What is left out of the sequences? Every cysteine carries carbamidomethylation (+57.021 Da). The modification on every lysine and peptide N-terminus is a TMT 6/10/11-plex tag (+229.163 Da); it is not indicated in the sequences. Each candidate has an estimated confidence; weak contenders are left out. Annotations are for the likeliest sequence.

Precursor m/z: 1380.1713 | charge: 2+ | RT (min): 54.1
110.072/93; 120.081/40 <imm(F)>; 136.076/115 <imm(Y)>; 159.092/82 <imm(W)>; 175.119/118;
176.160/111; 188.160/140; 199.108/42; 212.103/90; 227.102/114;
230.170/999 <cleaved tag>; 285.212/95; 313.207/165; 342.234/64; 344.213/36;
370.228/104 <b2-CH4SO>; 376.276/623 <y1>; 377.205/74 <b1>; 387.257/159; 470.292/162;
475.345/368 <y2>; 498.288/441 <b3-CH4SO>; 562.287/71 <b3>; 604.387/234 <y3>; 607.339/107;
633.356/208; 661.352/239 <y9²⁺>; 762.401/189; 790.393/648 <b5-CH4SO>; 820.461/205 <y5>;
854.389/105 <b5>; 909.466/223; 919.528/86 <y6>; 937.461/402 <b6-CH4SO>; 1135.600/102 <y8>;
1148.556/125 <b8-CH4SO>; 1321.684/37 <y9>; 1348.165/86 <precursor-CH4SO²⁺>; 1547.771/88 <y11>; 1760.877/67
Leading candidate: M(+15.99)GQYEFPNPEWSEVSEEVK
Est. probability: 0.99
Competing matches: n/a
PTMs: oxidation on M1
Formula: C118[13C]8H185N25[15N]2O40S
Error: +2.8 ppm
Share of listed intensity explained: 71%
Species: Mus musculus
Observed mass: 2758.328 Da
Residues whose order the peaks leave open: G2-Q3, Y4-E5, F6-N8, P9-E10, S12-E13, S15-E16

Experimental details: Organism: Mus musculus. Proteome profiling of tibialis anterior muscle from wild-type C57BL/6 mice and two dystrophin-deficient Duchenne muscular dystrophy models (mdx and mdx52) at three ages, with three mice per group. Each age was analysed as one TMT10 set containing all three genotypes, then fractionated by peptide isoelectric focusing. Conditions of this sample: strain: C57BL/6 background; material: tibialis anterior muscle; health: mixed: healthy and Duchenne muscular dystrophy models; time: 16 weeks of age; multiplexed genotypes: wild type, mdx, mdx52 (3 mice each); fraction: IEF fraction 21. The peptides come from proteins digested with trypsin. Recorded with HCD fragmentation (instrument: Q Exactive).